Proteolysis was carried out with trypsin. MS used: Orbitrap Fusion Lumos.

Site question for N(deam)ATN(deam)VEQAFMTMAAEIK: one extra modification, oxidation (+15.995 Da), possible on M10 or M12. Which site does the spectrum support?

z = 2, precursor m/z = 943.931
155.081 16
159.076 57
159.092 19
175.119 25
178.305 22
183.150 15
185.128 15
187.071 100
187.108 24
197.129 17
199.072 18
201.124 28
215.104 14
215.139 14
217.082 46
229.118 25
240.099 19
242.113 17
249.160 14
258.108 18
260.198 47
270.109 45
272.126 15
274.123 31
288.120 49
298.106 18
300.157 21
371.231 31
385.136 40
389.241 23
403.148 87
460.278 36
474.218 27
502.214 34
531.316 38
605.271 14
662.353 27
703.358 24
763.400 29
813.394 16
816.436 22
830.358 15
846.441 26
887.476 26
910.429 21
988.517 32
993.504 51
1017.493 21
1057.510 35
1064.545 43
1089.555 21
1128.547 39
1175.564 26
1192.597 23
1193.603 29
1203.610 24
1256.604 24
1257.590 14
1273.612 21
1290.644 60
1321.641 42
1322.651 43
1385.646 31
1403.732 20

site: M10 | peptide: N(deam)ATN(deam)VEQAFM(ox)TMAAEIK. The ions y6 at 662.353 and y7 at 763.400 fit M10 and not M12.

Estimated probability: 0.98
Peak labels: 187.071 b2; 403.148 b4; 159.076 a2; 993.504 y9-CH4SO; 288.120 b3; 260.198 y2; 217.082 internal TN(deam); 270.109 b3-H2O; 1322.651 y12-CH4SO isotope; 1064.545 y10-CH4SO; 1321.641 y12-CH4SO; 385.136 b4-H2O; 1128.547 y10; 531.316 y5; 460.278 y4; 1057.510 y9; 502.214 b5; 274.123 internal MAA; 371.231 y3-H2O; 1385.646 y12; 763.400 y7; 201.124 internal VE-CO; 474.218 a5; 662.353 y6; 846.441 y8-CH4SO; 229.118 internal VE; 187.108 internal N(deam)V-CO; 1256.604 y11; 389.241 y3; 240.099 internal EQ-H2O; 258.108 internal EQ; 199.072 internal TN(deam)-H2O; 830.358 b8; 272.126 internal AAE; 215.104 internal N(deam)V